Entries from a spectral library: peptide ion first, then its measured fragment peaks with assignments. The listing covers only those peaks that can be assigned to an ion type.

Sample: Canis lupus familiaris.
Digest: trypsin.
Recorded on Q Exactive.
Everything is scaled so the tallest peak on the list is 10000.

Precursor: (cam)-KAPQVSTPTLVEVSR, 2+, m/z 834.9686
(101.071;772) [immonium Q]
(141.102;10000) [AP-CO internal]
(169.097;614) [AP internal]
(175.119;960) [y1]
(186.124;2922) [b1]
(198.124;1298) [PQ-CO internal]
(200.139;402) [QV-CO internal]
(226.119;8008) [PQ internal]
(228.134;178) [QV internal]
(229.166;980) [a2]
(240.134;6206) [b2-NH3]
(245.125;203) [y2-NH3]
(257.161;623) [b2]
(262.151;594) [y2]
(297.156;172) [APQ internal]
(325.187;3391) [PQV internal]
(361.219;989) [y3]
(396.225;432) [APQV internal]
(412.218;769) [PQVS internal]
(450.762;395) [y8++]
(482.270;698) [b4]
(490.260;482) [y4]
(513.267;480) [PQVST internal]
(553.348;387) [a5]
(564.311;202) [b5-NH3]
(581.340;632) [b5]
(589.331;355) [y5]
(649.856;219) [y12-NH3++]
(698.379;947) [y13-NH3++]
(702.410;193) [y6]
(706.892;2834) [y13++]
(803.457;211) [y7]
(900.515;6387) [y8]
(1001.567;1465) [y9]
(1088.596;6685) [y10]
(1187.665;5103) [y11]
(1315.732;1012) [y12]
(1412.776;9111) [y13]
(1483.813;1360) [y14]
Probability: 85%
Alternatives: K(cam)APQVSTPTLVEVSR (confidence 5%)

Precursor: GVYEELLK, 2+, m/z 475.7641
(102.055;145) [immonium E]
(129.103;10000) [a2]
(130.086;684) [y1-NH3]
(136.076;8921) [immonium Y]
(147.113;1458) [y1]
(157.097;995) [b2]
(215.139;182) [EL-CO internal]
(243.134;320) [EL internal]
(259.092;519) [EE internal]
(260.198;937) [y2]
(265.119;889) [YE-CO internal]
(293.114;1306) [YE internal]
(372.178;316) [EEL internal]
(373.283;558) [y3]
(422.156;1681) [YEE internal]
(502.322;704) [y4]
(535.240;330) [YEEL internal]
(631.365;1053) [y5]
(794.431;1661) [y6]
Probability: 99%